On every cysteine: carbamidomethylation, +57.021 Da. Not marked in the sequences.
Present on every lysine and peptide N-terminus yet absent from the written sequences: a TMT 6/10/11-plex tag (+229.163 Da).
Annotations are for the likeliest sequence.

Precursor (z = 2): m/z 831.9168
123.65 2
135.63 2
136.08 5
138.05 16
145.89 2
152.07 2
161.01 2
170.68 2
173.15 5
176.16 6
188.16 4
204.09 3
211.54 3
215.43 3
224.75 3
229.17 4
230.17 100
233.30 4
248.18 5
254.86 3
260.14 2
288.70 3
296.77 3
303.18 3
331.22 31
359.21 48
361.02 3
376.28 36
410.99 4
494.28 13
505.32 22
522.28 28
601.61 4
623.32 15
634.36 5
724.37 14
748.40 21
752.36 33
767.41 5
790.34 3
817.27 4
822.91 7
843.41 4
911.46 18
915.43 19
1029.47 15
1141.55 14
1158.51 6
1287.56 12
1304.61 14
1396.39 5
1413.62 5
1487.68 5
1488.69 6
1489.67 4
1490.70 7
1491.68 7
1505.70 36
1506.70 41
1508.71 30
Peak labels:
mz,ion
376.28,y1
505.32,y2
634.36,y3
748.40,y4
911.46,y5
1141.55,y7
1304.61,y8
359.21,b1
522.28,b2
623.32,b3
752.36,b4
915.43,b5
1029.47,b6
1158.51,b7
1287.56,b8
331.22,a1
494.28,a2
724.37,a4
822.91,precursor-H2O 2+
136.08,immonium Y
230.17,whole tag
Rank 1: EYTEYNEEK
Match confidence: 0.99
Calculated mass: 1661.8190 Da; Explained intensity: 65%; Backbone bonds with an ion: 8 of 8; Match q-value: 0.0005; From protein: STAM-binding protein (STAMBP, O95630); Position in protein: 117-125; Order not fixed by the main ion series: none

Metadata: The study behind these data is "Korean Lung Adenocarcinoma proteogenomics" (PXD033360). The sample material stems from Homo sapiens. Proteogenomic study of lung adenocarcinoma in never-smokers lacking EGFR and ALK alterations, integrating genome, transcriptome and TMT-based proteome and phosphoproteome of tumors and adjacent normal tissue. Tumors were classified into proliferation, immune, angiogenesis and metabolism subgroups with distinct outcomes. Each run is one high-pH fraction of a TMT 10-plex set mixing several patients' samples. Sample conditions: material: lung tissue; clinical group: never-smoker lung adenocarcinoma without EGFR or ALK alteration; extract: tryptic peptides, high-pH reversed-phase fraction, global proteome; fraction: 7. Enzyme used for proteolysis: trypsin. Instrument and fragmentation method: Q Exactive, HCD.